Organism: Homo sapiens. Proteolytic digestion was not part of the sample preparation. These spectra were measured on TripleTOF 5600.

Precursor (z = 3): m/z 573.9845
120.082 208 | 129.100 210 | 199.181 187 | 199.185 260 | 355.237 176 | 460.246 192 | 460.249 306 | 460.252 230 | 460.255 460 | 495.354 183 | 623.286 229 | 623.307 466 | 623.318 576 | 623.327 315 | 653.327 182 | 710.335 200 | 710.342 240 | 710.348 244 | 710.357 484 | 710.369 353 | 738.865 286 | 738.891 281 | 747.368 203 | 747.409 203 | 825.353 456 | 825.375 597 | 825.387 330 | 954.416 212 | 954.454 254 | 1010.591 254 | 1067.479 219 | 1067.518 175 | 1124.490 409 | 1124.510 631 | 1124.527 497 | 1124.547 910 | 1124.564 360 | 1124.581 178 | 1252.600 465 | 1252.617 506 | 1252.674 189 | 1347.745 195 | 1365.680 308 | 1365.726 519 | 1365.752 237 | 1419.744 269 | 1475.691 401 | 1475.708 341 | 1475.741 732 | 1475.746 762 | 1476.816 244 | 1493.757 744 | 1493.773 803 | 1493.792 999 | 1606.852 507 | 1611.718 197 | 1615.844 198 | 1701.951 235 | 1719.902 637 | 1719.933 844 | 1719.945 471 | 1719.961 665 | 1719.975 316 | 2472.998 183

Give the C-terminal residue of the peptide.
V = valine.

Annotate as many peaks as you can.
- 1719.93: p
- 1475.75: y13-H2O
- 1493.76: y13
- 825.38: y7
- 623.32: y5
- 1606.85: y14
- 1252.62: y11
- 1124.53: y10
- 1365.68: y12
- 738.87: y13-NH3^2
- 1010.59: b9
- 710.35: y6
- 460.25: y4
- 954.42: y8
- 199.18: a2
- 355.24: b3
- 1067.52: y9

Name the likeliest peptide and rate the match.
1. LLQLKGLEDSYEGRV [high]